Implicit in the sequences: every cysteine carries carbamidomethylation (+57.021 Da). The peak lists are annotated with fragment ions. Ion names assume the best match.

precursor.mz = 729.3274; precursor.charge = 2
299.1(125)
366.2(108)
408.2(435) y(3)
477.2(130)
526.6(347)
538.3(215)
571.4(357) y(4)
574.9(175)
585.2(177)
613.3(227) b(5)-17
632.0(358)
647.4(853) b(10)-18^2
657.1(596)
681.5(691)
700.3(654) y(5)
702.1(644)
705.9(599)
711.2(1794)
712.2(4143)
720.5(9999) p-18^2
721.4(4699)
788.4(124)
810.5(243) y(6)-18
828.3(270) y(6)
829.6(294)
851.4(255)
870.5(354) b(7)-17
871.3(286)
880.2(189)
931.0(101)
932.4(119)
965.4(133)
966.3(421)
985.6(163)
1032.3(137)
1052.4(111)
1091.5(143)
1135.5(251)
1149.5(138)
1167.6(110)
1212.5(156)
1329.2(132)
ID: QYNSHKEYTCK
Estimated confidence: 99%
Mods: only the fixed ones | Chemical formula: C62H92N18O21S | Precursor mass error: -0.2 ppm | Measured neutral mass: 1456.640 Da | Specificity: one end was not made by the enzyme | Residues whose order the peaks leave open: Q1-H5, T9-K11

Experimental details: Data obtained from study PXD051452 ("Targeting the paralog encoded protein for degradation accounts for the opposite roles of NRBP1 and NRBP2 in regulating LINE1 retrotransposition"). The sample was taken from Homo sapiens. The study asks how the paralogous pseudokinases NRBP1 and NRBP2 regulate LINE1 retrotransposition. Endogenous NRBP1/2 was immunoprecipitated from MCF-7 cells with an antibody recognising both proteins and compared with a normal rabbit IgG control, in three replicates, to define the interactome. Experimental condition: strain: MCF-7; material: cells; extract: immunoprecipitate, in-gel trypsin digest. Enzyme used for proteolysis: trypsin. Fragment tolerance: 0.5 m/z.